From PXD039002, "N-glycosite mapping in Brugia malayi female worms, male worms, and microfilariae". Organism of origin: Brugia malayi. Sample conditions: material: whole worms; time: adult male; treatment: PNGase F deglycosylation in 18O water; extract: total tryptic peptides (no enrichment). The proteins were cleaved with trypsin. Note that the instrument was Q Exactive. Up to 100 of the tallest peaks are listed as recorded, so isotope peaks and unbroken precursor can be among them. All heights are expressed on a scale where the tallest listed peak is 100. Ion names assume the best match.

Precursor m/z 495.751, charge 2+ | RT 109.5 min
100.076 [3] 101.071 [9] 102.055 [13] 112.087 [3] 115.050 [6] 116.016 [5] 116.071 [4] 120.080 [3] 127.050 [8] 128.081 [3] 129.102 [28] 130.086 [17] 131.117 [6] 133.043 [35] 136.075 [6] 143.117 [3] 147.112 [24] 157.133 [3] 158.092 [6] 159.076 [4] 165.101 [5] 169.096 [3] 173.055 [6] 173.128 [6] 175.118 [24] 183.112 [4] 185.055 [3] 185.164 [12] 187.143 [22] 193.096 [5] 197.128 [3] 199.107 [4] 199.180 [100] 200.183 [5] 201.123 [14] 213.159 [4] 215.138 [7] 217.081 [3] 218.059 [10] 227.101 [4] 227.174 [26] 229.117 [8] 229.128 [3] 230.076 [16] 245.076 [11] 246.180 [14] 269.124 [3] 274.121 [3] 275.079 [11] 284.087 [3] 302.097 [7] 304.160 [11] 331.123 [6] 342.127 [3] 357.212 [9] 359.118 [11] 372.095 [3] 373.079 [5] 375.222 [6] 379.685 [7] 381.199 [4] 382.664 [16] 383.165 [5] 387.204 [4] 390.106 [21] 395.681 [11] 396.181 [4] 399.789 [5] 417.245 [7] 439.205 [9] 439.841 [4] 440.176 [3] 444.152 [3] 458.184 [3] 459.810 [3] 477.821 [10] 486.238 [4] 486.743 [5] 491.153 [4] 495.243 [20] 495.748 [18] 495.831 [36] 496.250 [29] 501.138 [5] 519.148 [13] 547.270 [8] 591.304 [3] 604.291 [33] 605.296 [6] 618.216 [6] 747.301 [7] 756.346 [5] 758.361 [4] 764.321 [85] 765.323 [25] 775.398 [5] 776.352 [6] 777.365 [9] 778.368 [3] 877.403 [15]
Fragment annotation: 199.180 -> a2, 764.321 -> y7, 133.043 -> immonium C(cam), 604.291 -> y6, 129.102 -> y1-H2O, 227.174 -> b2, 765.323 -> y7 13C, 147.112 -> y1, 390.106 -> int. C(+57.02)GGD, 495.748 -> p++, 130.086 -> y1-NH3, 382.664 -> y7++, 230.076 -> int. GGD, 877.403 -> y8, 246.180 -> y2, 201.123 -> int. EV-CO, 102.055 -> immonium E, 245.076 -> int. DE, 275.079 -> int. C(+57.02)GG, 359.118 -> int. GGDE, 218.059 -> int. C(+57.02)G, 439.205 -> y8++, 357.212 -> y3-H2O, 547.270 -> y5, 229.117 -> int. EV, 302.097 -> int. GDE, 747.301 -> y7-NH3, 173.055 -> int. GD, 375.222 -> y3, 115.050 -> int. GG, 605.296 -> y6 13C, 200.183 -> a2 13C, 486.743 -> p-H2O++, 383.165 -> y7++ 13C, 387.204 -> b3, 217.081 -> int. DE-CO, 284.087 -> int. GDE-H2O, 274.121 -> int. LC(+57.02)
Putative IDs:
* LLC(+57.02)GGDEVK [99%]
Molecular formula: C41H71N11O15S | Theoretical neutral mass: 989.4852 Da | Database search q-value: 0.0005 | Neutral mass: 989.487 Da | Residues the ladder does not order: G5-D6